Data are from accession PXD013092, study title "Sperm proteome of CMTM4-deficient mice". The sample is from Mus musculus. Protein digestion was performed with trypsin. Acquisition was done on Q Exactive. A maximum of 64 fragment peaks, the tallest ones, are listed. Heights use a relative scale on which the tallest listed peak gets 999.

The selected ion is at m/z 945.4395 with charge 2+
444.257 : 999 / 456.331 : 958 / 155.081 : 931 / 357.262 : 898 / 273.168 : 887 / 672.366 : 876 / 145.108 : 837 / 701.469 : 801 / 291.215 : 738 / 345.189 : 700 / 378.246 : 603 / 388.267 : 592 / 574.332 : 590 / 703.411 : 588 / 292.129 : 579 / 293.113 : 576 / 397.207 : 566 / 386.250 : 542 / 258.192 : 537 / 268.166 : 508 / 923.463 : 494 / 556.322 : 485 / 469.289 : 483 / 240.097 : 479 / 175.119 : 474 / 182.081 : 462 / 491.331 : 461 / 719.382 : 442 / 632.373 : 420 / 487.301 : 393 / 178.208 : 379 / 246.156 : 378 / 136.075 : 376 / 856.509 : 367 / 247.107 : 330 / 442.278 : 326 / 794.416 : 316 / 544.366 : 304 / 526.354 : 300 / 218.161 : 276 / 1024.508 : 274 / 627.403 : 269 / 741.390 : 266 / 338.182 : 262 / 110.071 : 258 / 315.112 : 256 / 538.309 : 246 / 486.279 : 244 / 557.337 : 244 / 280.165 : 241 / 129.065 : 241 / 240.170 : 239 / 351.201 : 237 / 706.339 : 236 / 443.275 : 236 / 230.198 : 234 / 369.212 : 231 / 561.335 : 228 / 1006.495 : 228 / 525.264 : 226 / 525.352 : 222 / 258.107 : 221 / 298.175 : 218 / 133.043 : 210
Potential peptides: {"[iTRAQ4plex]-QITSYGETC[Carbamidomethyl]PGLEQY": "very high"}
Modifications: an iTRAQ 4-plex tag on the N-terminus and carbamidomethylation on C9; Molecular formula: C79[13C]3H124N19[15N]O29S; Monoisotopic mass: 1888.8635 Da; Peptide ends: one end was not made by the enzyme
What each peak is:
444.257 : 999 "unknown" / 456.331 : 958 "unknown" / 155.081 : 931 "unknown" / 357.262 : 898 "unknown" / 273.168 : 887 "b(1)" / 672.366 : 876 "unknown" / 145.108 : 837 "whole tag" / 701.469 : 801 "unknown" / 291.215 : 738 "unknown" / 345.189 : 700 "unknown" / 378.246 : 603 "unknown" / 388.267 : 592 "unknown" / 574.332 : 590 "b(4)" / 703.411 : 588 "unknown" / 292.129 : 579 "y(2)-H2O" / 293.113 : 576 "y(2)-NH3" / 397.207 : 566 "int(PGLE)" / 386.250 : 542 "b(2)" / 258.192 : 537 "unknown" / 268.166 : 508 "int(PGL)" / 923.463 : 494 "b(7)" / 556.322 : 485 "b(4)-H2O" / 469.289 : 483 "b(3)-H2O" / 240.097 : 479 "unknown" / 175.119 : 474 "unknown" / 182.081 : 462 "y(1)" / 491.331 : 461 "unknown" / 719.382 : 442 "b(5)-H2O" / 632.373 : 420 "unknown" / 487.301 : 393 "b(3)" / 178.208 : 379 "unknown" / 246.156 : 378 "unknown" / 136.075 : 376 "imm(Y)" / 856.509 : 367 "unknown" / 247.107 : 330 "unknown" / 442.278 : 326 "unknown" / 794.416 : 316 "b(6)" / 544.366 : 304 "unknown" / 526.354 : 300 "unknown" / 218.161 : 276 "unknown" / 1024.508 : 274 "b(8)" / 627.403 : 269 "unknown" / 741.390 : 266 "unknown" / 338.182 : 262 "unknown" / 110.071 : 258 "unknown" / 315.112 : 256 "int(C[Carbamidomethyl]PG)" / 538.309 : 246 "unknown" / 486.279 : 244 "unknown" / 557.337 : 244 "unknown" / 280.165 : 241 "unknown" / 129.065 : 241 "unknown" / 240.170 : 239 "unknown" / 351.201 : 237 "unknown" / 706.339 : 236 "y(6)" / 443.275 : 236 "unknown" / 230.198 : 234 "unknown" / 369.212 : 231 "unknown" / 561.335 : 228 "unknown" / 1006.495 : 228 "b(8)-H2O" / 525.264 : 226 "int(PGLEQ)" / 525.352 : 222 "unknown" / 258.107 : 221 "unknown" / 298.175 : 218 "unknown" / 133.043 : 210 "imm(C(cam))"